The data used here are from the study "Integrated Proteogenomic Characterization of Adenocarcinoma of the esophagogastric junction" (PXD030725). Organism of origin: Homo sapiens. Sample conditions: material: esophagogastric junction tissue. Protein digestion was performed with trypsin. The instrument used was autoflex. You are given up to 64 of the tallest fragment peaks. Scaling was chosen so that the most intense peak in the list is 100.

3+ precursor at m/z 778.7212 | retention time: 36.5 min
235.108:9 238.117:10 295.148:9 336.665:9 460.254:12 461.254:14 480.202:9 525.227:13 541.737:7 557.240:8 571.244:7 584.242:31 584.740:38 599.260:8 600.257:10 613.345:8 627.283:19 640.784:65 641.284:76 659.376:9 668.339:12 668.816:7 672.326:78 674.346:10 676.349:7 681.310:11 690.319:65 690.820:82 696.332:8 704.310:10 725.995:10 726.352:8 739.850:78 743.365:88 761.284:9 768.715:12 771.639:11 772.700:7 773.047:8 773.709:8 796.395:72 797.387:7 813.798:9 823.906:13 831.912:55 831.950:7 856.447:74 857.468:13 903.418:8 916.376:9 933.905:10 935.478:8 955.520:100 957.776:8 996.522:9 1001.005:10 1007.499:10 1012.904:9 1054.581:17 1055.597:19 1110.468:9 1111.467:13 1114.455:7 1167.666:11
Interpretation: [Delta:H(2)C(2)]-SGYHQSASEHGLVVIAPDTSPR (confidence 0.30)
Precursor neutral mass: 2333.142 Da
Marked peaks:
mz,ion
336.67,y_6^2+
460.25,y_4
584.24,b_11^2+
584.74,b_11^2+ M+1
599.26,b_5
640.78,b_12^2+
641.28,b_12^2+ M+1
672.33,y_6
681.31,b_13-H2O^2+
690.32,b_13^2+
690.82,b_13^2+ M+1
739.85,b_14^2+
743.37,y_7
773.05,prec-NH3^3+
796.40,b_15^2+
831.91,b_16^2+
856.45,y_8
955.52,y_9
1001.01,y_19^2+
1054.58,y_10
1110.47,b_10
1167.67,y_11